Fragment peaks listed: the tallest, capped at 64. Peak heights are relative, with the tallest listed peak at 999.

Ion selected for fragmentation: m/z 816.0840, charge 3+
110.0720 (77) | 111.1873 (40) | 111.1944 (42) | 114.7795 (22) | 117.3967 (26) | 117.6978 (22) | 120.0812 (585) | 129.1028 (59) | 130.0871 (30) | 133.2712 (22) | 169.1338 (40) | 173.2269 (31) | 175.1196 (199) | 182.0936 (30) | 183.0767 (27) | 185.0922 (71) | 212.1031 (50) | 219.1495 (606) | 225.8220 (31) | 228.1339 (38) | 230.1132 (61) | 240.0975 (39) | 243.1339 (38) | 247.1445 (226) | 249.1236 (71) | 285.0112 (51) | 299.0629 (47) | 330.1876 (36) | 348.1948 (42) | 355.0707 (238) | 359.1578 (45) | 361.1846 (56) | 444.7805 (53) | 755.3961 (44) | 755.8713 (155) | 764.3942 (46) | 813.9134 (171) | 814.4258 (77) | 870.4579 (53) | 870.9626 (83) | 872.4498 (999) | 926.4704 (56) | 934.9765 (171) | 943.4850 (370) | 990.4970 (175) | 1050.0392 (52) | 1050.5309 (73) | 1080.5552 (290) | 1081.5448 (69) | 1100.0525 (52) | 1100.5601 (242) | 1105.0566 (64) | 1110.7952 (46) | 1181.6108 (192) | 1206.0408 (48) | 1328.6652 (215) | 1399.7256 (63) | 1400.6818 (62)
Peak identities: 175.12: y1, 361.18: y3, 872.45: y8, 943.49: y9, 1080.56: y10, 1181.61: y11, 1328.67: y12, 764.39: y14²⁺, 813.91: y15²⁺, 870.46: y16²⁺, 934.98: y17²⁺, 1050.04: y19²⁺, 1100.56: y20²⁺, 247.14: b2, 348.19: b3, 926.47: y9-NH3, 755.87: y14-NH3²⁺, 990.50: y18-H2O²⁺, 330.19: b3-H2O, 219.15: a2, 228.13: int(VQ), 243.13: int(EL), 249.12: int(FT), 110.07: imm(H), 120.08: imm(F), 870.96: y16²⁺ iso1
Top candidate: VFTTQ[+0.9840]ELVQAFTHAPATLEADR
Confidence: likely, 75%
Close rivals: VFTTQELVQAFTHAPATLEADR selected as M+1, long shot, 25%
The 1 Da shift has two readings: isotope or deamidation.
Taxon: Homo sapiens | Precursor neutral mass: 2445.230 Da

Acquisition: The biological source of the sample is Homo sapiens. Proteins were subjected to digestion with trypsin. The peptide ions were fragmented by HCD.